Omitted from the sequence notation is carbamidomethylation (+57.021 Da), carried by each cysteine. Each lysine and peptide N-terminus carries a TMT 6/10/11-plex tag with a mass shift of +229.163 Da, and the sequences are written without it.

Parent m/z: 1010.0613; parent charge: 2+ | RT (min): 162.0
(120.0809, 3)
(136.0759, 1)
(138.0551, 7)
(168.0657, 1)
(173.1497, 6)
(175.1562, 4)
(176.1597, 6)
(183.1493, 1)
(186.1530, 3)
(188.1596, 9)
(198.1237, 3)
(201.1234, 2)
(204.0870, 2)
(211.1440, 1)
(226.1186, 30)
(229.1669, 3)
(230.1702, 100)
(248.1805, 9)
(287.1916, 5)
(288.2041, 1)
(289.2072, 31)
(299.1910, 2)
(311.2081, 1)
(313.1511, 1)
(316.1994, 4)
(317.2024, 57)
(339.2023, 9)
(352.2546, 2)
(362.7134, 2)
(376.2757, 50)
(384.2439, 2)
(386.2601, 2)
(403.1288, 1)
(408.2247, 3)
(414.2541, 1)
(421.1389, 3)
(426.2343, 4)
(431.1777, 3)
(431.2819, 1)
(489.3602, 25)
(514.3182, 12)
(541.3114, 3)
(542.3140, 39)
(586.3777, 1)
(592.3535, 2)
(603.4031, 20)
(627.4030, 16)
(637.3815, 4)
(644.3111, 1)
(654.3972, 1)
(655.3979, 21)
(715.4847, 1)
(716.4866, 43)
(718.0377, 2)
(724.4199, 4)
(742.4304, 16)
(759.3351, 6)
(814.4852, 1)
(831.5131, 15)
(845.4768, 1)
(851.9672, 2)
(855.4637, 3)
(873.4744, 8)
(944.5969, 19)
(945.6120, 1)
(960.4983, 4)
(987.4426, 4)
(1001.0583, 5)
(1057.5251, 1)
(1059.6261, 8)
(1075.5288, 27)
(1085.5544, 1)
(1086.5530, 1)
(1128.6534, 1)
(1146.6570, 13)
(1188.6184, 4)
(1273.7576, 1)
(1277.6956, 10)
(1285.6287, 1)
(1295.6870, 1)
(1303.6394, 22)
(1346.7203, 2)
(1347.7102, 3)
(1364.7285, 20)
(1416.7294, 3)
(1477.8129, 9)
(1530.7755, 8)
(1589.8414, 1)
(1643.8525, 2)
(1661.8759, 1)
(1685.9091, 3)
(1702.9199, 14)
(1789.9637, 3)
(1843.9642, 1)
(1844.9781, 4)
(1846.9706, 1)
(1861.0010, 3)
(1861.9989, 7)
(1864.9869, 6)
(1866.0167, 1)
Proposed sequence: SPQISMSDIDLNLK, 0.99
Modifications: only the fixed ones
Chemical formula: C82[13C]8H153N19[15N]2O28S
Calculated monoisotopic mass: 2018.1124 Da
Precursor mass error: -2.1 ppm
Share of listed intensity explained: 83%
Backbone bonds with an ion: 13 of 13
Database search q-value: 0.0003
Protein: Neuroblast differentiation-associated protein AHNAK (AHNAK, Q09666)
Organism: Homo sapiens
Measured neutral mass: 2018.108 Da
Stretches of unproven order: none
Labelled peaks: 376.2757 (y1), 489.3602 (y2), 603.4031 (y3), 716.4866 (y4), 831.5131 (y5), 944.5969 (y6), 1059.6261 (y7), 1146.6570 (y8), 1277.6956 (y9), 1364.7285 (y10), 1477.8129 (y11), 1702.9199 (y13), 851.9672 (y13^2), 317.2024 (b1), 414.2541 (b2), 542.3140 (b3), 655.3979 (b4), 742.4304 (b5), 873.4744 (b6), 960.4983 (b7), 1075.5288 (b8), 1188.6184 (b9), 1303.6394 (b10), 1416.7294 (b11), 1530.7755 (b12), 1643.8525 (b13), 586.3777 (y3-NH3), 814.4852 (y5-NH3), 1128.6534 (y8-H2O), 1346.7203 (y10-H2O), 1347.7102 (y10-NH3), 1685.9091 (y13-NH3), 637.3815 (b4-H2O), 724.4199 (b5-H2O), 855.4637 (b6-H2O), 1057.5251 (b8-H2O), 1285.6287 (b10-H2O), 289.2072 (a1), 386.2601 (a2), 514.3182 (a3), 627.4030 (a4), 845.4768 (a6), 1001.0583 (precursor-H2O^2), 198.1237 (int PQ-CO), 201.1234 (int IS), 226.1186 (int PQ), 339.2023 (int PQI), 421.1389 (int SMSD), 426.2343 (int PQIS), 431.1777 (int SDID), 644.3111 (int PQISMS), 230.1702 (cleaved tag)

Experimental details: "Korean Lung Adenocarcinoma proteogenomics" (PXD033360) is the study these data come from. Material from Homo sapiens was analysed. Sample details: material: lung tissue; clinical group: never-smoker lung adenocarcinoma without EGFR or ALK alteration; extract: tryptic peptides, high-pH reversed-phase fraction, global proteome; fraction: 23. The protease used was trypsin. Instrument: Q Exactive; fragmentation: HCD.